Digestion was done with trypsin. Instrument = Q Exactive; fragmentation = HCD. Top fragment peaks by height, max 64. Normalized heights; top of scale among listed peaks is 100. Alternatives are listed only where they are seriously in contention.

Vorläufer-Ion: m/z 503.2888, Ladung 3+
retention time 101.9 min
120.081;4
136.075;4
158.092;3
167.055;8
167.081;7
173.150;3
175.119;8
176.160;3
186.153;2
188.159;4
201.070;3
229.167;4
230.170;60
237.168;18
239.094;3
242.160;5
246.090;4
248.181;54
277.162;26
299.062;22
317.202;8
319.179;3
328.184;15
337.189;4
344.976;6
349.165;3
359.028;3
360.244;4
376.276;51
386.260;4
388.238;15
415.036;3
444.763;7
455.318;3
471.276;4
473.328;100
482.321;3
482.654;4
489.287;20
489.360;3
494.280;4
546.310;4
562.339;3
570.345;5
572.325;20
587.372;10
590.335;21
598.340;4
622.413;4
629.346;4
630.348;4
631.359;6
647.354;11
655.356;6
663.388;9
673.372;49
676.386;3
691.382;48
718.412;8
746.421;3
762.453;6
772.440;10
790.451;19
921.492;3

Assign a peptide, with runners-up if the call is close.
[TMT6plex]-SATTTVMNPK[TMT6plex]
Reliability: 0.99

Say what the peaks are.
473.328,y2
230.170,intact tag
376.276,y1
673.372,b5-18
691.382,b5
590.335,b4
489.287,b3
572.325,b4-18
790.451,b6
237.168,y2(2+)
388.238,b2
587.372,y3
772.440,b6-18
663.388,a5
718.412,y4
317.202,b1
762.453,a6
570.345,y3-17
246.090,internal-MN
471.276,b3-18
360.244,a2
562.339,a4
921.492,b7
455.318,y2-18

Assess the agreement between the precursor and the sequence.
Calculated m/z 503.2900 implies an error of -2.4 ppm.

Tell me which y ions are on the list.
y1, y2, y3 and y4.

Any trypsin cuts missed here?
None were missed.